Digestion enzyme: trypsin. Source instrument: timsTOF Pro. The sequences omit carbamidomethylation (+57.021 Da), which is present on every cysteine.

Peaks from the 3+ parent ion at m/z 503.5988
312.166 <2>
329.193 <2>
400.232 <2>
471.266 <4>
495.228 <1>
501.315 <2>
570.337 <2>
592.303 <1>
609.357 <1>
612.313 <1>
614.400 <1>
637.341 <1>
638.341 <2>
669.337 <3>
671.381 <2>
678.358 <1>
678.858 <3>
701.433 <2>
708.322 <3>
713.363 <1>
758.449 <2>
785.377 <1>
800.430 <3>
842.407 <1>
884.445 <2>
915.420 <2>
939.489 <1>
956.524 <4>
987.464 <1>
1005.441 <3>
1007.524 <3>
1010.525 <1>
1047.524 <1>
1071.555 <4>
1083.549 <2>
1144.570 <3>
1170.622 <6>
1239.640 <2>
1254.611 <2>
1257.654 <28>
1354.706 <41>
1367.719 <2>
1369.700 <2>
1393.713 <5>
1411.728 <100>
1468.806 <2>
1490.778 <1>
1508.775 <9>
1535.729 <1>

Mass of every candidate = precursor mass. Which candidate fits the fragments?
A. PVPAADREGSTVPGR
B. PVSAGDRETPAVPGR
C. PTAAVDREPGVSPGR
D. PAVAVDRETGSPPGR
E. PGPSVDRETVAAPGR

Answer E: PGPSVDRETVAAPGR. Matched b and y ions stand at 3 for A, 2 for B, 3 for C, 4 for D and 12 for E.

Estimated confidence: confident, 99%
Matched peaks:
312.166,y3-17
329.193,y3
400.232,y4
471.266,y5
570.337,y6
669.337,y13-17^2+
671.381,y7
800.430,y8
939.489,y9-17
956.524,y9
1071.555,y10
1170.622,y11
1239.640,y12-18
1257.654,y12
1354.706,y13
1393.713,y14-18
1411.728,y14
1508.775,p